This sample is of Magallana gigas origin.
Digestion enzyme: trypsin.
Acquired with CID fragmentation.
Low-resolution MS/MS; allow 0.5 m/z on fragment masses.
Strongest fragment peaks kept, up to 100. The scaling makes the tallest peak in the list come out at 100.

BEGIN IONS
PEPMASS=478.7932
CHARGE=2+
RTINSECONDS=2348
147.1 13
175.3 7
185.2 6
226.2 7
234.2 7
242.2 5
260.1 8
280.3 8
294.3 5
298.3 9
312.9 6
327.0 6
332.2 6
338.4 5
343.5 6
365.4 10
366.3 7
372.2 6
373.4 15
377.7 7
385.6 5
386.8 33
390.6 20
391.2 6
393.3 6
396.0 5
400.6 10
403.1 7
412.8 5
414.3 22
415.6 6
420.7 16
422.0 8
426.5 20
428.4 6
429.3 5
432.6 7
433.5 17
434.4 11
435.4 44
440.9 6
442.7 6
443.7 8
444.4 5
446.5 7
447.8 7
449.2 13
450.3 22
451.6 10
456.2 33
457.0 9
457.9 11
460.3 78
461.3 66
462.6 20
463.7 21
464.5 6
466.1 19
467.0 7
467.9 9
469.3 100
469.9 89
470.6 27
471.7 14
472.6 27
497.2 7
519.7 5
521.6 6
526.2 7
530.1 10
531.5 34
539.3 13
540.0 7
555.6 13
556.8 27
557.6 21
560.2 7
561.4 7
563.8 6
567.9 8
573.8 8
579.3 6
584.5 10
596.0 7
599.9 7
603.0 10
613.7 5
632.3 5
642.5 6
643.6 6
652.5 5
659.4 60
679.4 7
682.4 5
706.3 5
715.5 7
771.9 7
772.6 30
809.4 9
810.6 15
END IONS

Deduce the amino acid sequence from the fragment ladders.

Taking the precursor at m/z 478.7932 with its charge of 2+, we get a neutral mass of 955.572 Da.

Series: y; read from: C-terminus; start: water plus a proton (19.018):
y1 147.1: +128.1 = K/Q
y3 373.4: +226.3 = a gap (could be E + P, or L/I + L/I, in either order)
y4 460.3: +86.9 = S
y5 531.5: +71.2 = A
y6 659.4: +127.9 = K/Q
y7 772.6: +113.2 = L/I
Taking the last y ion from MH+ leaves 184.0 = a gap (could be A + L/I, or P + S, in either order)

b ions: N-terminus first, starting mass one proton (1.007):
b2 185.2: +184.2 = a gap (could be A + L/I, or P + S, in either order)
b3 298.3: +113.1 = L/I
b ion 584.5: +286.2 = a stretch that the mass alone does not identify
b ion 810.6: +226.1 = a gap (could be E + P, or L/I + L/I, in either order)
Last b -> MH+ - H2O (whole peptide): 128.0 = K/Q

Combined: (184.2 Da)L(K/Q)AS(226.1 Da)(K/Q). These steps give only the mass of each gap. Each L may be isoleucine.

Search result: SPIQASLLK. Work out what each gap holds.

Gap 184.2 -> SP (184.085)
Gap 226.1 -> LL (226.168)
Total: 955.570 Da calculated, 955.572 Da from the precursor.

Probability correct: 0.99
Assignments:
* 147.1 = y1
* 373.4 = y3
* 460.3 = y4
* 531.5 = y5
* 659.4 = y6
* 772.6 = y7
* 386.8 = y7++
* 435.4 = y8++
* 185.2 = b2
* 298.3 = b3
* 584.5 = b6
* 810.6 = b8
* 642.5 = y6-NH3
* 280.3 = b3-H2O
* 426.5 = b4 or y8-H2O++
* 469.9 = p-H2O++